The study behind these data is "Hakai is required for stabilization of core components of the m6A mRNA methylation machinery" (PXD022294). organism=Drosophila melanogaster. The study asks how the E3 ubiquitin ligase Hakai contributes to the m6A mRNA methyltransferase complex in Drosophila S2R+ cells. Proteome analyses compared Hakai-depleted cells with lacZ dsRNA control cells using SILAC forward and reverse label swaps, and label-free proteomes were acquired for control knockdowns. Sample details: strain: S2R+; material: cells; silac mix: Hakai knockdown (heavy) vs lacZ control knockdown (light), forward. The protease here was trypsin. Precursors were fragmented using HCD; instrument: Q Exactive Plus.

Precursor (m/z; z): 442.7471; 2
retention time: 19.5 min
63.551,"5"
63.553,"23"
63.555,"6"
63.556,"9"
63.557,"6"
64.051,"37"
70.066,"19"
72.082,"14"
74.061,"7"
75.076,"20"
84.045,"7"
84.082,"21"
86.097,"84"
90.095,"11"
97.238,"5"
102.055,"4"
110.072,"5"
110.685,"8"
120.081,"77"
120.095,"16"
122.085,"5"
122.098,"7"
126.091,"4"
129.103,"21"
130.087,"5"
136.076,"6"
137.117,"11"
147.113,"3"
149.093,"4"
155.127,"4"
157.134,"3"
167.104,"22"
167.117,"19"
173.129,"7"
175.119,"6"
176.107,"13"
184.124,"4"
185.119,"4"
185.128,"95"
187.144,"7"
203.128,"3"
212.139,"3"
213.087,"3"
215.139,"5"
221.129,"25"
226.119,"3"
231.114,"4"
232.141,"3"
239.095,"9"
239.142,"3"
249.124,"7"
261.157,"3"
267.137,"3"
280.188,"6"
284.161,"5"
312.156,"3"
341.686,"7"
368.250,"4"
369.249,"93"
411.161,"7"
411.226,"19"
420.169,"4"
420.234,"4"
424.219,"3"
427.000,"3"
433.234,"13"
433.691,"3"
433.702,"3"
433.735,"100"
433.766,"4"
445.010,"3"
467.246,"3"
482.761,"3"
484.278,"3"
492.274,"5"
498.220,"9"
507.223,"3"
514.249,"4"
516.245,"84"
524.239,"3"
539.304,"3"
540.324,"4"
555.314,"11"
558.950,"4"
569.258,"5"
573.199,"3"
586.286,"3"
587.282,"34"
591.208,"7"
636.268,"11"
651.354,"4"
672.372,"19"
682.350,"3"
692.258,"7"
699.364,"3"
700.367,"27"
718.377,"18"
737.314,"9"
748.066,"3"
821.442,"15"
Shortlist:
1. R[Label:13C(6)15N(4)]YADAIR[Label:13C(6)15N(4)]: 99%
Mods: a heavy SILAC label on R1 and a heavy SILAC label on R7 | Elemental formula: C25[13C]12H61N5[15N]8O11 | Monoisotopic mass: 883.4779 Da | Backbone bonds with an ion: 6 of 6 | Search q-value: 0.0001 | Protein: Eukaryotic translation initiation factor 3 subunit L (eIF3l, Q9VTU4) | Protein's organism: Drosophila melanogaster | Order taken from the database: none
Ions assigned: y1+ +R[Label:13C(6)15N(4)] = 185.128, y3+ +AI = 369.249, y4+ +D = 484.278, y5+ +A = 555.314, y6+ +Y = 718.377, b4+ = 516.245, b5+ +A = 587.282, b6+ +I = 700.367, y1-H2O+ = 167.117, y4-NH3+ = 467.246, b6-H2O+ = 682.350, a6+ = 672.372, Imm-L/I = 86.097, Imm-Y = 136.076